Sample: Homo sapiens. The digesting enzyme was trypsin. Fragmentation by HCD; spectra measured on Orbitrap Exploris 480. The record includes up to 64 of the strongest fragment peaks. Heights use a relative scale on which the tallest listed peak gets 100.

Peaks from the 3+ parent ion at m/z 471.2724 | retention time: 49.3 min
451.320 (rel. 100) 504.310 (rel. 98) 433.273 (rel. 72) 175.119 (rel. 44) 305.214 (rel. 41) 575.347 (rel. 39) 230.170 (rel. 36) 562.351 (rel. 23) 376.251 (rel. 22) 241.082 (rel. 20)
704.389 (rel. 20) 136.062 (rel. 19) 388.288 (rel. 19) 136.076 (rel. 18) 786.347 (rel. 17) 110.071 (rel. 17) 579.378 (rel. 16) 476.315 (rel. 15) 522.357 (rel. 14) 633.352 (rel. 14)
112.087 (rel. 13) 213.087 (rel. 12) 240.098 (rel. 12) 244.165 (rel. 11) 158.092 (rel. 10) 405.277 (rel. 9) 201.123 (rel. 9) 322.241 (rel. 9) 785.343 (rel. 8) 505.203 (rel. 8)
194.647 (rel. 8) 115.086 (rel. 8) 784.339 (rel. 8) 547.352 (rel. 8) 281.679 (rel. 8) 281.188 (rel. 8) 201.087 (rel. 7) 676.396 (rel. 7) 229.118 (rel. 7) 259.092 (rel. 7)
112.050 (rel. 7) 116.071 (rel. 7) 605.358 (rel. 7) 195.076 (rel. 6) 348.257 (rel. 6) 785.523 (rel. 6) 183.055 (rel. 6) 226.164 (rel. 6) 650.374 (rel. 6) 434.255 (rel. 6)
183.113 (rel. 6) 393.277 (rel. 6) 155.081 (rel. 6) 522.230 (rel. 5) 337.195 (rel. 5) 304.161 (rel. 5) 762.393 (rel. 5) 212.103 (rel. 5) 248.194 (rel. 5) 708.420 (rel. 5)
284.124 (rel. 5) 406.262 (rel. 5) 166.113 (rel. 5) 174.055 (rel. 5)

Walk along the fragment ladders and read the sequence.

Precursor (3+) at m/z 471.2724: neutral mass 1410.795 Da.

y fragments, read from the C-terminus, starting with one water and one proton (19.018):
y1 451.320: +432.302 = K(+304.21)
y2 579.378: +128.058 = Q
y3 708.420: +129.042 = E
Interval from the last y ion to the full peptide (MH+): 703.38 = a stretch that the mass alone does not identify

b ladder as read from the N-terminus, with a proton (1.007) as the base:
b1 433.273: +432.266 = Q with the terminal +304.21
b2 504.310: +71.037 = A
b3 575.347: +71.037 = A
b4 704.389: +129.042 = E
Subtracting water and the last b ion from MH+: 689.40 = a stretch that the mass alone does not identify

Result: [+304.2071]-QAAEEQK[+304.2071], 1410.796 Da (calculated).

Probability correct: 99%
Fragment matches: {"201.09": "int AE", "226.16": "y1(2+)", "241.08": "int EE-H2O", "259.09": "int EE", "281.68": "y2-NH3(2+)", "305.21": "intact tag", "405.28": "a1", "433.27": "b1", "451.32": "y1", "476.32": "a2", "504.31": "b2", "547.35": "a3", "562.35": "y2-NH3", "575.35": "b3", "579.38": "y2", "676.40": "a4", "704.39": "b4", "708.42": "y3"}